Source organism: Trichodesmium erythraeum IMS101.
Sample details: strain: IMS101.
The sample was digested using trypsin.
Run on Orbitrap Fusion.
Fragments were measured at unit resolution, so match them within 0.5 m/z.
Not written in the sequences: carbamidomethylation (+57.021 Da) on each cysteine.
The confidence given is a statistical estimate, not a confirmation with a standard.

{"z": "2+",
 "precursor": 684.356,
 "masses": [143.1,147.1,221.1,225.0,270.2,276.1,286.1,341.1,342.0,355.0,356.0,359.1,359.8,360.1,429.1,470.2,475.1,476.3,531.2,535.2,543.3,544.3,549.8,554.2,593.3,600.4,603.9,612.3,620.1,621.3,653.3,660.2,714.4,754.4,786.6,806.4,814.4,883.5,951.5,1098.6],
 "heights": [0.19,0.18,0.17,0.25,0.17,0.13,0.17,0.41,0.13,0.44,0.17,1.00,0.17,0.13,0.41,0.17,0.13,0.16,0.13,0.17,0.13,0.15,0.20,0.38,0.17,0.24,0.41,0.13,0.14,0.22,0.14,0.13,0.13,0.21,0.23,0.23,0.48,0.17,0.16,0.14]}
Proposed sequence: GIVFHGNVGQPDK
Confidence in the match: secure, 99%
Theoretical neutral mass: 1366.6993 Da
Bonds covered: 6 of 12
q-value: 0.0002
Protein: Glucose-6-phosphate isomerase (pgi, Q10XI2)
Order not fixed by the main ion series: G1-V3, G6-V8, G9-Q10, P11-D12
Interpreted peaks: 147.1 is y1, 359.1 is y3, 544.3 is y5, 814.4 is y8, 951.5 is y9, 476.3 is y9^2+, 1098.6 is y10, 549.8 is y10^2+, 270.2 is b3, 554.2 is b5, 470.2 is y4-NH3, 593.3 is b6-H2O, 806.4 is b8-H2O, 143.1 is a2